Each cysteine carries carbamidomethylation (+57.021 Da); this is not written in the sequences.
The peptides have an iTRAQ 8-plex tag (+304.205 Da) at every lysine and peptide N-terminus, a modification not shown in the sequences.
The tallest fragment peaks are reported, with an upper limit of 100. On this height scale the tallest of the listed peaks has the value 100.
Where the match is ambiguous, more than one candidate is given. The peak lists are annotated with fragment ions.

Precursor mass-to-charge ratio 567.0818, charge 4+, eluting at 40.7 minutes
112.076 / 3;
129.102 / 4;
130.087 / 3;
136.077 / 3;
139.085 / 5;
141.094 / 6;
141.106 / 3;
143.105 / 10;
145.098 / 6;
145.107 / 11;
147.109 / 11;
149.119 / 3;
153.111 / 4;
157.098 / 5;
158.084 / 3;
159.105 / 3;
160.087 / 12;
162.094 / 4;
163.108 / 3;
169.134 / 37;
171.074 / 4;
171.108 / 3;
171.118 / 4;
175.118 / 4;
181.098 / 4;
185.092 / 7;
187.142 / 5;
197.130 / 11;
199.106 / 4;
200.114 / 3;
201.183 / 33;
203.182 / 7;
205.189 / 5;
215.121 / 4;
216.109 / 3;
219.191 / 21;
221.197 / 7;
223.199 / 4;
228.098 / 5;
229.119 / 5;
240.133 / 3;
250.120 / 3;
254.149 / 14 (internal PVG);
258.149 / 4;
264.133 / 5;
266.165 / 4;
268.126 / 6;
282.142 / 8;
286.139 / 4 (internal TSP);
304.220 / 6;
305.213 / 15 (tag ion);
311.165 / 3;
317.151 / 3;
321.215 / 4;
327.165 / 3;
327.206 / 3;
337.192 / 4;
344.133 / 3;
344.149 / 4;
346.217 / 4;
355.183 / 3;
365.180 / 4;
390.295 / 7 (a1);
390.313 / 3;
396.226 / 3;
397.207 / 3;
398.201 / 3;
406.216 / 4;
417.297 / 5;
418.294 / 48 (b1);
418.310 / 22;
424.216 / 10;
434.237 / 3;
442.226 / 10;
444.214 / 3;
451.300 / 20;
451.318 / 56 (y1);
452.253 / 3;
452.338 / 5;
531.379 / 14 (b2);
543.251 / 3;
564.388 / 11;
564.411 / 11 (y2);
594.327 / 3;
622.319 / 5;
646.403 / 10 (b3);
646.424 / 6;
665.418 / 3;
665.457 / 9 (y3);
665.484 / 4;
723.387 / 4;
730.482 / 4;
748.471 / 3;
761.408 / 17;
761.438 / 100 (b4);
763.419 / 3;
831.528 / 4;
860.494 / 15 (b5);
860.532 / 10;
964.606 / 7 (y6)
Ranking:
- ILDDVPVGTSPTTTLK (99%)
Modified residues: only the fixed ones | Theoretical neutral mass: 2264.3089 Da | Matched intensity: 36% | Bonds covered: 9 of 15 | From protein: Protein RRP5 homolog (Pdcd11, Q6NS46) | Location: 1079-1094 | Protein's organism: Mus musculus | Measured neutral mass: 2264.298 Da

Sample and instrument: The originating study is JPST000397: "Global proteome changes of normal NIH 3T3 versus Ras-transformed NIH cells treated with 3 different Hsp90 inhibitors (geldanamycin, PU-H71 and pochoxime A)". Taxon: Mus musculus. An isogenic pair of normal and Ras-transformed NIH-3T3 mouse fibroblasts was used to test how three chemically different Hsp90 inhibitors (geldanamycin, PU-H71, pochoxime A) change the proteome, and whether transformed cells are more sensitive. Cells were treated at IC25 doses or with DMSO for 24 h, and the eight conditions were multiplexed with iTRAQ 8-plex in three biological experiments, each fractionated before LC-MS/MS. Cell pellets after 24 h inhibitor or DMSO treatment; tryptic digestion, iTRAQ 8-plex labelling, peptide fractionation, LC-MS/MS on TripleTOF 5600, quantification with ProteinPilot. Sample conditions: material: cultured fibroblast cells; time: 24 h treatment; medium: DMEM with 10% fetal bovine serum; mixed in run: normal NIH-3T3 and Ras-transformed NIH-3T3 cells treated with vehicle (DMSO), geldanamycin, PU-H71 or pochoxime A. For digestion, trypsin was used. MS used: TripleTOF 5600.